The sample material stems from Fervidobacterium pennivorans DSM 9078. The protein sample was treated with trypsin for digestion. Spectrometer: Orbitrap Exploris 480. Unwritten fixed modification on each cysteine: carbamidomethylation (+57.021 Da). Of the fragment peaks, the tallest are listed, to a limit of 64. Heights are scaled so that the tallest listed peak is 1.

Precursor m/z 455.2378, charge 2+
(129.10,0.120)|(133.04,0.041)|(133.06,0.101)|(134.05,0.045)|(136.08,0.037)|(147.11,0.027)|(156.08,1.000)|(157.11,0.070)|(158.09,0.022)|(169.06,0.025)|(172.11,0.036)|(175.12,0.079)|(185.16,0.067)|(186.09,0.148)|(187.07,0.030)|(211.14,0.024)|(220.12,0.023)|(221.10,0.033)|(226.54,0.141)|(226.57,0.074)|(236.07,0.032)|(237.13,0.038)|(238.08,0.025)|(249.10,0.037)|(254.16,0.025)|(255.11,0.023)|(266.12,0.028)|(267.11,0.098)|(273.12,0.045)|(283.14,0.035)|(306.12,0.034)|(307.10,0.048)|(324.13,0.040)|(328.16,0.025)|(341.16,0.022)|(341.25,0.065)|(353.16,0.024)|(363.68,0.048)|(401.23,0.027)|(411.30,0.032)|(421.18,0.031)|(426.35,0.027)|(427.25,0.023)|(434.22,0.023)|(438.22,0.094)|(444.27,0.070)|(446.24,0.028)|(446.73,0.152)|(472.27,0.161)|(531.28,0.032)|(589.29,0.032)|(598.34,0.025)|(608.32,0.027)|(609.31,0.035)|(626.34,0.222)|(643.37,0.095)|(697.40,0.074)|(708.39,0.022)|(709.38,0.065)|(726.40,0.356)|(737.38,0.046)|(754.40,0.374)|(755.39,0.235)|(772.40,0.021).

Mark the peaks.
y1 156.08, y3 341.16, y4 438.22, b2 254.16, b3 401.23, b4 472.27, b6 626.34, b7 754.40, y2-H2O 266.12, y2-NH3 267.11, y3-NH3 324.13, y4-NH3 421.18, b2-NH3 237.13, b6-H2O 608.32, b6-NH3 609.31, b7-NH3 737.38, a4 444.27, a6 598.34, a7 726.40, prec-H2O++ 446.24, prec-NH3++ 446.73, GQ-CO internal 158.09, GQ internal 186.09, PGQ internal 283.14

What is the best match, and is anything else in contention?
RPFAPGQH
ID confidence: near certain, 99%